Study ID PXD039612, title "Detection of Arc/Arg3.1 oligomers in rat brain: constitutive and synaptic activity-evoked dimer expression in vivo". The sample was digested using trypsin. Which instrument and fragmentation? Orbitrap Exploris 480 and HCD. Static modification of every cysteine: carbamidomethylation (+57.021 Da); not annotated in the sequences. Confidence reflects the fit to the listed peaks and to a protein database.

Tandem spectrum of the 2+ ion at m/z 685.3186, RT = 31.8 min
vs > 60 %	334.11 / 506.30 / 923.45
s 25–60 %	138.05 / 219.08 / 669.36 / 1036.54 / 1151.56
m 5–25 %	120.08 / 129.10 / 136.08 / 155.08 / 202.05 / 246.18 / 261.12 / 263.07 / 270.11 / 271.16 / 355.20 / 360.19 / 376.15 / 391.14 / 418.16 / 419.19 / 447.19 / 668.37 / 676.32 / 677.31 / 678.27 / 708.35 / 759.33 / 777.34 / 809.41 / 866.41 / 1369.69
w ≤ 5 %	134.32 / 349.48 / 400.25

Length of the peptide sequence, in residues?
Its length is 13 residues.

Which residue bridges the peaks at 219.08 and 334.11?
The step is 115.03; aspartate (D) has residue mass 115.03 and matches it.

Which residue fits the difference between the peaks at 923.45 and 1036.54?
Observed 113.09, residue mass 113.08, matched to leucine or isoleucine (L/I).

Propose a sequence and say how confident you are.
AM(ox)DIGGTSDPYVK 99%

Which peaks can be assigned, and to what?
y2 at 246.18 | y4 at 506.30 | y6 at 708.35 | y7 at 809.41 | y8 at 866.41 | y9 at 923.45 | y10 at 1036.54 | y11 at 1151.56 | b2 at 219.08 | b3 at 334.11 | b4 at 447.19 | y1-H2O at 129.10 | b2-CH4SO at 155.08 | b3-CH4SO at 270.11 | a4 at 419.19 | precursor-H2O 2+ at 676.32 | int(PY) at 261.12 | int(M(ox)D) at 263.07 | int(PYV) at 360.19 | int(M(ox)DI) at 376.15 | imm. Y at 136.08